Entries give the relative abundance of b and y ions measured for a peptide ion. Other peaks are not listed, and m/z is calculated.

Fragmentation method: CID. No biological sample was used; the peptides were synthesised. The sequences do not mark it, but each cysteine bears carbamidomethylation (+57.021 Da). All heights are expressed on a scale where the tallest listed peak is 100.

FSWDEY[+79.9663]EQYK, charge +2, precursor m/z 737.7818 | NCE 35
235.108 [4] (b2)
310.176 [8] (y2)
405.657 [3] (y5^2+)
421.187 [7] (b3)
438.235 [5] (y3)
470.178 [3] (y6^2+)
527.692 [2] (y7^2+)
536.214 [13] (b4)
567.277 [14] (y4)
620.732 [100] (y8^2+)
665.257 [18] (b5)
810.307 [38] (y5)
908.286 [6] (b6)
939.350 [28] (y6)
1037.329 [7] (b7)
1054.376 [62] (y7)
1165.387 [6] (b8)
1240.456 [17] (y8)
1327.488 [13] (y9)
1328.451 [9] (b9)

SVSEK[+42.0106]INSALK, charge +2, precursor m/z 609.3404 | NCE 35
187.108 [3] (b2)
260.197 [4] (y2)
274.140 [2] (b3)
331.234 [3] (y3)
400.711 [1] (b7^2+)
403.182 [3] (b4)
408.253 [2] (y7^2+)
418.266 [8] (y4)
472.774 [3] (y8^2+)
516.290 [100] (y9^2+)
532.309 [20] (y5)
536.288 [1] (b10^2+)
565.824 [2] (y10^2+)
573.288 [7] (b5)
645.393 [17] (y6)
686.372 [8] (b6)
800.415 [4] (b7)
815.499 [14] (y7)
887.447 [2] (b8)
944.541 [7] (y8)
958.484 [3] (b9)
1031.573 [30] (y9)
1071.568 [10] (b10)

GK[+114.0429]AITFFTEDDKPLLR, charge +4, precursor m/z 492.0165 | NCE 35
242.648 [4] (b4^2+)
249.674 [3] (y4^2+)
293.171 [8] (b5^2+)
300.167 [2] (b2)
313.721 [2] (y5^2+)
362.865 [7] (y9^3+)
366.706 [14] (b6^2+)
371.204 [18] (b3)
401.287 [1] (y3)
411.887 [35] (y10^3+)
428.748 [4] (y7^2+)
440.240 [11] (b7^2+)
460.910 [33] (y11^3+)
484.288 [8] (b4)
498.340 [3] (y4)
532.287 [2] (y13^3+)
543.793 [30] (y9^2+)
555.966 [2] (y14^3+)
559.954 [1] (b14^3+)
585.336 [12] (b5)
612.798 [2] (b10^2+)
617.327 [100] (y10^2+)
636.679 [1] (y15^3+)
690.862 [17] (y11^2+)
732.404 [23] (b6)
734.359 [2] (b12^2+)
741.462 [18] (y6)
879.472 [1] (b7)

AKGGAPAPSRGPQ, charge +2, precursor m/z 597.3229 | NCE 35
200.139 [2] (b2)
244.129 [1] (y2)
257.161 [1] (b3)
314.182 [6] (b4)
325.685 [1] (b8^2+)
385.219 [21] (b5)
405.217 [2] (y8^2+)
482.272 [2] (b6)
524.288 [4] (b12^2+)
544.284 [2] (y5)
553.309 [11] (b7)
561.804 [5] (y12^2+)
641.337 [15] (y6)
712.374 [3] (y7)
809.426 [100] (y8)
880.464 [5] (y9)
893.495 [3] (b10)
937.485 [5] (y10)
950.517 [2] (b11)
994.506 [31] (y11)
1047.569 [2] (b12)

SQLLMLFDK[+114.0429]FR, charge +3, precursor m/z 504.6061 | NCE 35
175.119 [15] (y1)
216.098 [26] (b2)
282.666 [3] (y3^2+)
322.187 [11] (y2)
329.182 [9] (b3)
340.180 [7] (y4^2+)
413.714 [19] (y5^2+)
442.266 [5] (b4)
470.256 [18] (y6^2+)
535.776 [14] (y7^2+)
564.325 [10] (y3)
573.307 [6] (b5)
592.318 [53] (y8^2+)
595.816 [1] (b9^2+)
648.860 [100] (y9^2+)
669.350 [5] (b10^2+)
679.352 [18] (y4)
686.391 [8] (b6)
712.890 [1] (y10^2+)
826.421 [14] (y5)
939.505 [4] (y6)
1070.545 [2] (y7)

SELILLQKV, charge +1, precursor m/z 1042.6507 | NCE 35
330.166 [23] (b3)
374.240 [10] (y3)
443.250 [46] (b4)
487.324 [20] (y4)
556.334 [100] (b5)
600.408 [33] (y5)
669.418 [95] (b6)
713.492 [12] (y6)
797.477 [55] (b7)
826.576 [43] (y7)
925.572 [34] (b8)

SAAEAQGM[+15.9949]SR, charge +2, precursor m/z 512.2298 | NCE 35
159.076 [5] (b2)
175.119 [12] (y1)
230.114 [12] (b3)
262.151 [27] (y2)
333.155 [5] (y6^2+)
359.156 [43] (b4)
397.677 [15] (y7^2+)
409.186 [15] (y3)
430.193 [60] (b5)
433.195 [67] (y8^2+)
466.208 [98] (y4)
468.714 [10] (y9^2+)
558.252 [40] (b6)
594.266 [77] (y5)
615.273 [15] (b7)
665.304 [100] (y6)
762.309 [20] (b8)
794.346 [38] (y7)
849.341 [10] (b9)
865.383 [30] (y8)

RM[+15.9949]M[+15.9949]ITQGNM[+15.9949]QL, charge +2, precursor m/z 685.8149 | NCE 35
260.160 [7] (y2)
304.144 [2] (b2)
407.196 [14] (y3)
451.179 [5] (b3)
482.721 [2] (b8^2+)
521.239 [6] (y4)
556.238 [28] (b9^2+)
564.263 [67] (b4)
578.260 [26] (y5)
620.268 [100] (b10^2+)
665.311 [42] (b5)
706.319 [22] (y6)
793.370 [59] (b6)
807.367 [40] (y7)
850.391 [10] (b7)
920.451 [5] (y8)
964.434 [19] (b8)
1067.486 [3] (y9)
1111.469 [27] (b9)

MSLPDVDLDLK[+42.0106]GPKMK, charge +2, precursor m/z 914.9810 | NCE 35
332.164 [1] (b3)
503.301 [3] (y4)
544.244 [1] (b5)
560.323 [10] (y5)
635.323 [2] (b11^2+)
643.312 [12] (b6)
700.876 [8] (y12^2+)
730.428 [7] (y6)
749.403 [100] (y13^2+)
758.339 [3] (b7)
805.945 [22] (y14^2+)
841.928 [2] (b15^2+)
843.512 [17] (y7)
849.461 [5] (y15^2+)
871.423 [3] (b8)
958.539 [8] (y8)
986.450 [4] (b9)
1071.623 [15] (y9)
1186.650 [16] (y10)
1269.640 [1] (b11)
1285.718 [5] (y11)
1400.745 [3] (y12)
1497.798 [12] (y13)

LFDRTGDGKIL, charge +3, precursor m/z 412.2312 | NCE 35
245.186 [1] (y2)
261.160 [8] (b2)
403.196 [1] (b7^2+)
430.302 [5] (y4)
487.767 [100] (y9^2+)
495.754 [3] (b9^2+)
545.329 [2] (y5)
552.296 [4] (b10^2+)
561.301 [36] (y10^2+)

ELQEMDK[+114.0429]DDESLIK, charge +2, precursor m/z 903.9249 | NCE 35
260.197 [3] (y2)
371.193 [4] (b3)
373.281 [5] (y3)
460.313 [19] (y4)
500.235 [5] (b4)
531.277 [4] (y8^2+)
552.237 [1] (b8^2+)
588.791 [3] (y9^2+)
589.356 [19] (y5)
609.751 [1] (b9^2+)
631.276 [5] (b5)
654.311 [15] (y10^2+)
674.272 [2] (b10^2+)
704.383 [27] (y6)
717.788 [6] (b11^2+)
718.832 [12] (y11^2+)
746.303 [8] (b6)
774.330 [76] (b12^2+)
782.862 [100] (y12^2+)
819.409 [40] (y7)
830.872 [6] (b13^2+)
839.404 [15] (y13^2+)
988.440 [5] (b7)
1061.547 [34] (y8)
1103.467 [6] (b8)
1176.574 [50] (y9)
1218.494 [7] (b9)
1307.615 [44] (y10)
1347.537 [5] (b10)
1434.569 [2] (b11)
1436.657 [24] (y11)
1547.653 [9] (b12)
1564.716 [59] (y12)
1660.737 [10] (b13)
1677.800 [1] (y13)

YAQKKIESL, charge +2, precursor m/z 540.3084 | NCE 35
219.134 [33] (y2)
235.108 [33] (b2)
348.177 [8] (y3)
363.166 [25] (b3)
366.724 [8] (b6^2+)
423.258 [42] (y7^2+)
431.245 [54] (b7^2+)
458.777 [100] (y8^2+)
461.261 [17] (y4)
474.761 [100] (b8^2+)
491.261 [8] (b4)
589.356 [50] (y5)
619.356 [21] (b5)
717.451 [75] (y6)
732.440 [42] (b6)
845.509 [42] (y7)
861.483 [62] (b7)
916.546 [8] (y8)
948.515 [4] (b8)

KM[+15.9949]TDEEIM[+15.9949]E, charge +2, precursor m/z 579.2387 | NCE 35
276.138 [8] (b2)
295.096 [48] (y2)
375.652 [3] (b6^2+)
377.185 [4] (b3)
408.180 [16] (y3)
432.194 [11] (b7^2+)
492.212 [8] (b4)
505.712 [62] (b8^2+)
537.222 [7] (y4)
621.255 [11] (b5)
666.265 [3] (y5)
750.297 [24] (b6)
781.292 [4] (y6)
863.382 [100] (b7)
882.340 [12] (y7)
1010.417 [34] (b8)
1029.375 [17] (y8)

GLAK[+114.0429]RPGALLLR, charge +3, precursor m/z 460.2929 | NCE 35
171.113 [8] (b2)
242.150 [3] (b3)
288.203 [1] (y2)
320.698 [4] (b5^2+)
370.245 [6] (y7^2+)
397.735 [2] (b7^2+)
401.287 [3] (y3)
433.254 [2] (b8^2+)
448.295 [45] (y8^2+)
484.288 [3] (b4)
489.796 [1] (b9^2+)
514.371 [3] (y4)
546.338 [1] (b10^2+)
569.364 [31] (y9^2+)
585.408 [1] (y5)
604.883 [100] (y10^2+)
640.389 [2] (b5)
642.430 [1] (y6)
739.482 [4] (y7)